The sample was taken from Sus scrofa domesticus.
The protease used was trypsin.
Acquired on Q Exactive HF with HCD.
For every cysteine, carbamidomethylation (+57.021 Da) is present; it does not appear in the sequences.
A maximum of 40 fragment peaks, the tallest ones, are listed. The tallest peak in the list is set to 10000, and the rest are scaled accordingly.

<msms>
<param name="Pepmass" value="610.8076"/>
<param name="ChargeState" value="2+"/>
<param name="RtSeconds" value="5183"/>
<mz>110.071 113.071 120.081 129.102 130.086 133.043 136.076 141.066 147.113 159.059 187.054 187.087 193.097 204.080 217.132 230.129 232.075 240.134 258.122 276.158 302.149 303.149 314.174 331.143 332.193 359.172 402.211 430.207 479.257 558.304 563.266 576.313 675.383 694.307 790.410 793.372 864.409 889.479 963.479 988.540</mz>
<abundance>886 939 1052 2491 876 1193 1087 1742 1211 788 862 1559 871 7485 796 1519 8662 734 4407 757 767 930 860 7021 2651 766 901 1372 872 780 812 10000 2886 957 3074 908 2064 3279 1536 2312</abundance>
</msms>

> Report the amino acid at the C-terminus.
Lysine (K)

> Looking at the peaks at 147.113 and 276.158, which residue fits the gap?
Here the gap is 129.045, a match for glutamate (E) with its residue mass of 129.043.

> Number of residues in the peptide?
Residue count: 11.

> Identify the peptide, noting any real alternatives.
AWVAVMSEAEK, 0.90

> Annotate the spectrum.
147.113 [y1], 276.158 [y2], 563.266 [y5], 694.307 [y6], 793.372 [y7], 864.409 [y8], 963.479 [y9], 258.122 [b2], 129.102 [y1-H2O], 130.086 [y1-NH3], 230.129 [a2]
Probably mixed in: CAVVDVPFGGAK [z=2] - 232.075 [b2], 331.143 [b3], 332.193 [y4], 479.257 [y5], 576.313 [y6], 675.383 [y7], 790.410 [y8], 889.479 [y9], 988.540 [y10]